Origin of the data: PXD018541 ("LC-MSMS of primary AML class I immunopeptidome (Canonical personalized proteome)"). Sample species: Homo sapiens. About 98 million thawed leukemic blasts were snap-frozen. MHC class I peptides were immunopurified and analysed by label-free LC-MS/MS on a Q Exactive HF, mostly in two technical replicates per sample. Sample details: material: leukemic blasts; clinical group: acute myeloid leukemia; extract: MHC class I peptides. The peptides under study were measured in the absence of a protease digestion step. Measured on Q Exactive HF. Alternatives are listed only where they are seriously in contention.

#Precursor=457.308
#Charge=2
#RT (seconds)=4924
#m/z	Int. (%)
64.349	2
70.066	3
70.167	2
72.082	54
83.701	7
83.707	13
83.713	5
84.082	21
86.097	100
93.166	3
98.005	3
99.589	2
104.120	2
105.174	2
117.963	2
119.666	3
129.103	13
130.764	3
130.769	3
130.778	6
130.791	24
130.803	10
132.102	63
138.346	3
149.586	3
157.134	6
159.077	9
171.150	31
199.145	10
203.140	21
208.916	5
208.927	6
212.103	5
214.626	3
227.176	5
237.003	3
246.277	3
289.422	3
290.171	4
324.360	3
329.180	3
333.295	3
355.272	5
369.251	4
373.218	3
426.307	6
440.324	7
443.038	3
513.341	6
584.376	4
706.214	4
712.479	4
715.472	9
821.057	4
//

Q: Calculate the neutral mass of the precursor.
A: Evaluating 2 × (m/z − 1.00728) gives 912.601 Da.

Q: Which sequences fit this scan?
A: VVKLLASAL (very likely)

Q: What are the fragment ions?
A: 132.102 y1+, 203.140 y2+, 290.171 y3+, 715.472 y7+, 199.145 b2+, 440.324 b4+, 171.150 a2+, 159.077 int. AS, 227.176 int. LL, 355.272 int. KLL, 426.307 int. KLLA, 72.082 V immonium, 84.082 K-NH3 immonium, 86.097 L/I immonium

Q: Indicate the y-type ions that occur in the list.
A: y1, y2, y3 and y7.